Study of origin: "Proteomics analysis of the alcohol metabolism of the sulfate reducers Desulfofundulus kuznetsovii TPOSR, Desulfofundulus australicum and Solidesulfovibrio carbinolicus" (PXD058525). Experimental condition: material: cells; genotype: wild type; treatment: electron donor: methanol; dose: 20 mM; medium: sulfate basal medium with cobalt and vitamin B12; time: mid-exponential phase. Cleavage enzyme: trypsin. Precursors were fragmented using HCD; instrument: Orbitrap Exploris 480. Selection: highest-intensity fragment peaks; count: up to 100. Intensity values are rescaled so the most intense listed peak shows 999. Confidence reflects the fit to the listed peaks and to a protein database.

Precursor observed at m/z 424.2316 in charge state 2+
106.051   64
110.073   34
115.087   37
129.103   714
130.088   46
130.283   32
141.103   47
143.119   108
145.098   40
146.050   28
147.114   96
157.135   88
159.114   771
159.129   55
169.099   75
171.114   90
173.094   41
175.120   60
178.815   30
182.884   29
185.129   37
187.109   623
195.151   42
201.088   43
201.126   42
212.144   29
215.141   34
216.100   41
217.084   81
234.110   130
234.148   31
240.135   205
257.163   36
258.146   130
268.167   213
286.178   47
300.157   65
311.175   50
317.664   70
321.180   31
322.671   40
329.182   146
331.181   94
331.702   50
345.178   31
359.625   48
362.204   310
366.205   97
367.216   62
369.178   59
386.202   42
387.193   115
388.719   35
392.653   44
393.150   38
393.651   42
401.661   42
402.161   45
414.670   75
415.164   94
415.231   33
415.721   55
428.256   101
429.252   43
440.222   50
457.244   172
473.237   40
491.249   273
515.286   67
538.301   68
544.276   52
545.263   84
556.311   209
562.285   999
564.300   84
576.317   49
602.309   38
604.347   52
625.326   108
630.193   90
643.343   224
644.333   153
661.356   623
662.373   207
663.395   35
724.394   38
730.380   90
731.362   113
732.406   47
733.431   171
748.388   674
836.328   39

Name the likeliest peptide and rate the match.
VSVAEKQS [confident, 99%]

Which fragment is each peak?
562.285 is y5+; 159.114 is a2+; 748.388 is y7+; 661.356 is y6+; 187.109 is b2+; 362.204 is y3+; 491.249 is y4+; 643.343 is y6-H2O+; 268.167 is b3-H2O+; 240.135 is internal EK-H2O; 457.244 is internal AEKQ; 644.333 is y6-NH3+; 329.182 is internal AEK; 234.110 is y2+; 258.146 is internal EK; 387.193 is internal SVAE; 731.362 is y7-NH3+; 143.119 is internal VA-CO; 428.256 is internal VAEK; 331.181 is y6++; 171.114 is internal VA; 730.380 is y7-H2O+; 545.263 is y5-NH3+; 217.084 is y2-NH3+; 169.099 is b2-H2O+; 300.157 is internal VAE; 106.051 is y1+; 415.721 is prec-NH3++; 544.276 is y5-H2O+; 311.175 is internal AEK-H2O; 286.178 is b3+; 201.088 is internal AE; 173.094 is internal AE-CO; 216.100 is y2-H2O+; 322.671 is y6-NH3++; 473.237 is y4-H2O+; 257.163 is internal KQ; 415.231 is prec-H2O++; 345.178 is y3-NH3+

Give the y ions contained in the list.
y1, y2, y3, y4, y5, y6 and y7.

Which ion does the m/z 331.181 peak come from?
Ion y6++ is the peak at m/z 331.181: the last 6 residues (VAEKQS), charge 2+.